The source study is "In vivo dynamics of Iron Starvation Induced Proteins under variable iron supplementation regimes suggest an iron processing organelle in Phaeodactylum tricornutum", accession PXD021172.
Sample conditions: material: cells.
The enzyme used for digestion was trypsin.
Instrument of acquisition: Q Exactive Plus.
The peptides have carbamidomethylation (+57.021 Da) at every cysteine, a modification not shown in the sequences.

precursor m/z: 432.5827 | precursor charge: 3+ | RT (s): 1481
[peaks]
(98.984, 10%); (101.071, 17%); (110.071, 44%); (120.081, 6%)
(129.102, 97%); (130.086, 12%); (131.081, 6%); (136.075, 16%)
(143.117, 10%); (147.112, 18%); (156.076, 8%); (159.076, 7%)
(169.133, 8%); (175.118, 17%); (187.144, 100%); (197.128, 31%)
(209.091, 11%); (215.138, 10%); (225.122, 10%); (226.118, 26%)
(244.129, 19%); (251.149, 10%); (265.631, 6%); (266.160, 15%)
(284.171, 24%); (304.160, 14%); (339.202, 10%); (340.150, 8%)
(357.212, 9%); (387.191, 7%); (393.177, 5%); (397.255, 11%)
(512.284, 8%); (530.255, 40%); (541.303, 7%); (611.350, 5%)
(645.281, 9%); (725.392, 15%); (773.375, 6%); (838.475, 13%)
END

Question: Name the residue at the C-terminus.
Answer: Lysine, symbol K.

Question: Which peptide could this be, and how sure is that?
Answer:
1. TLDKLNVDIHK (prob. 99%)

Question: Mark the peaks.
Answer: Imm-H = 110.071, y1-H2O = 129.102, y1-NH3 = 130.086, y1 = 147.112, a2 = 187.144, b2-H2O = 197.128, b2 = 215.138, internal-DK = 244.129, internal-IH = 251.149, y2-H2O = 266.160, y2 = 284.171, internal-LDK = 357.212, y3 = 397.255, y4 = 512.284, y9 2+ = 541.303, y5 = 611.350, y6 = 725.392, y7 = 838.475

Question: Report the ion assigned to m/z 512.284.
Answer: That's y4 at m/z 512.284, in other words the last 4 residues (DIHK), charge 1+.